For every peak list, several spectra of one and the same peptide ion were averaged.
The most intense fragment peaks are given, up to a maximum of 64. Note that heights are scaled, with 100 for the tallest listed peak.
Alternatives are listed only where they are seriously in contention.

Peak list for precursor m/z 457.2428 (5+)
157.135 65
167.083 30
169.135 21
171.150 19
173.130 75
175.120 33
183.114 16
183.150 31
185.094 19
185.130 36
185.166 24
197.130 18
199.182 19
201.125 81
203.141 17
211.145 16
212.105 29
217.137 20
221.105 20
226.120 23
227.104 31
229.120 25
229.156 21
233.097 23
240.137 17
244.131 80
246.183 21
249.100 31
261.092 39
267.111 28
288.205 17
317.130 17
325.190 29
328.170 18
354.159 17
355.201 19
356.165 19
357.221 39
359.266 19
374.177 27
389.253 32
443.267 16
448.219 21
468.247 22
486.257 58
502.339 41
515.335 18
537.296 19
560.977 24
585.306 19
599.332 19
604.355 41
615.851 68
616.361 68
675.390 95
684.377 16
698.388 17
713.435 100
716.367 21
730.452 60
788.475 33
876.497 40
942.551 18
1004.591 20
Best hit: EMLLDAIEHPEKYPNLTIR
Estimated probability: 0.99
Chemical formula: C102H164N26O31S
Intensity explained: 33%
Backbone bonds with an ion: 13 of 18
Source protein: PFL-like enzyme TdcE (tdcE, P42632)
Protein's organism: Escherichia coli
Residues whose order the peaks leave open: E1-M2, L4-D5, I7-E8, P10-E11, P14-N15
Peak identities: [(175.120, "y1+"), (233.097, "a2+"), (261.092, "b2+"), (288.205, "y2+"), (325.190, "int PNL"), (355.201, "int PEK"), (356.165, "b3-H2O+"), (357.221, "y6++"), (374.177, "b3+"), (389.253, "y3+"), (502.339, "y4+"), (537.296, "y13+++"), (560.977, "y14+++"), (615.851, "y10++"), (616.361, "y10++ 13C"), (684.377, "y11++"), (713.435, "y6+"), (876.497, "y7+"), (1004.591, "y8+")]

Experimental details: Sample species: Escherichia coli. MS/MS fragmentation: HCD.